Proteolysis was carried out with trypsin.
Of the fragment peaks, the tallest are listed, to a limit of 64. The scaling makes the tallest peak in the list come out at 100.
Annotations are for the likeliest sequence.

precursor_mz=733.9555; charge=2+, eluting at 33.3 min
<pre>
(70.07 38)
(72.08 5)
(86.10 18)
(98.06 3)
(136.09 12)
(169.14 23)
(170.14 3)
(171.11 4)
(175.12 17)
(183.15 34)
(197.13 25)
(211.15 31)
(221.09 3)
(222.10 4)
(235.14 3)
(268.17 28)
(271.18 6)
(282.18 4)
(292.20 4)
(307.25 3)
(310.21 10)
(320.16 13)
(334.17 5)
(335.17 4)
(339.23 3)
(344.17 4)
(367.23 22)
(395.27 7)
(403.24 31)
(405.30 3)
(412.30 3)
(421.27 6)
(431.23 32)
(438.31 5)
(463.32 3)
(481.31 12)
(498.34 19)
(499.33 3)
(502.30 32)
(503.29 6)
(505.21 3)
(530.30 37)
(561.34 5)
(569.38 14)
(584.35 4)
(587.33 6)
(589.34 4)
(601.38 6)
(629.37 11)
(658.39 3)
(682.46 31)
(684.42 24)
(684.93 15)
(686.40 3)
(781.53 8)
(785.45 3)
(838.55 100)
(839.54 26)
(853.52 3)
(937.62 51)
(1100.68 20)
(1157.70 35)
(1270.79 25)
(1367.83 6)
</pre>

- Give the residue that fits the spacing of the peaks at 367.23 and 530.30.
  Gap: 163.07 | Match: tyrosine (Y) | Residue mass: 163.06

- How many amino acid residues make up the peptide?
  14 residues.

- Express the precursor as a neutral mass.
  The value is 1465.896 Da, the product of (m/z − 1.00728) and 2.

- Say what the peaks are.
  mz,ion
838.55,y8
937.62,y9
70.07,Imm-P
530.30,b5
1157.70,y11
183.15,int(PL-CO)
502.30,a5
431.23,int(PLGY)
682.46,y6
211.15,int(PL)
268.17,int(PLG)
839.54,y8 M+1
1270.79,y12
197.13,b2
684.42,y13 2+
169.14,a2
367.23,b4
1100.68,y10
498.34,y4
86.10,Imm-L/I
175.12,y1
569.38,y5
320.16,int(GYV)
481.31,y4-NH3
629.37,b6
310.21,b3
781.53,y7
395.27,int(LAPL)
271.18,y2-NH3
1367.83,y13
601.38,a6
334.17,int(LGY)
72.08,Imm-V
282.18,int(LAP)
171.11,int(LG)
292.20,b3-H2O
686.40,b7
785.45,b8
658.39,a7
221.09,int(GY)

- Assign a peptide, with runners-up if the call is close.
    VPLGYVGVLAPLLR [high]

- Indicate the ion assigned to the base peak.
  m/z 838.55 is y8: the last 8 residues (GVLAPLLR), charge 1+.